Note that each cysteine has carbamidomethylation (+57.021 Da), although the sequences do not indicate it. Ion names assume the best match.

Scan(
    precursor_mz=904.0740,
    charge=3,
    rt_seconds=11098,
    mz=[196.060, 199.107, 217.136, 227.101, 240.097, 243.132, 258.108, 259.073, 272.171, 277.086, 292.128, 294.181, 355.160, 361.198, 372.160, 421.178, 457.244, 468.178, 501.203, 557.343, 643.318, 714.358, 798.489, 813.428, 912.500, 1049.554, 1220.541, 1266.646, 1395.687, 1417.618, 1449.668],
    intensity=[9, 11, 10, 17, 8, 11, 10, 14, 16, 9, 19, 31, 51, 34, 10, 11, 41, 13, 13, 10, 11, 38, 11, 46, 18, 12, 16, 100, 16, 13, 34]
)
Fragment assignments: 199.107 is int(EP-CO) | 227.101 is int(EP) | 240.097 is int(QE-H2O) | 243.132 is int(IE) | 258.108 is int(QE) | 259.073 is b2-H2O | 277.086 is b2 | 292.128 is int(YQ) | 294.181 is y2 | 355.160 is int(QEP) | 372.160 is b3-H2O | 457.244 is y3 | 501.203 is b4-H2O | 643.318 is y4 | 714.358 is y5 | 813.428 is y6 | 912.500 is y7 | 1266.646 is y10 | 1395.687 is y11
Proposed peptide: EM(ox)IEEM(ox)ASAYQEPEQVVAWYFK (90%)
PTMs: oxidation on M2 and oxidation on M6
Calculated monoisotopic mass: 2709.1979 Da
Precursor error: +0.9 ppm
Matched intensity: 71%
Bonds covered: 9 of 21
Protein's organism: Pseudomonas aeruginosa
Residues whose order the peaks leave open: E1-M2, I3-Q11, P13-Q15, F21-K22

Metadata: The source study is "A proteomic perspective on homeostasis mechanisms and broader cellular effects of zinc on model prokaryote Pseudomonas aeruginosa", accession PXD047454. Sampled organism(s): Pseudomonas aeruginosa PAO1. Digestion enzyme: trypsin. Tandem mass spectra were obtained on Q Exactive.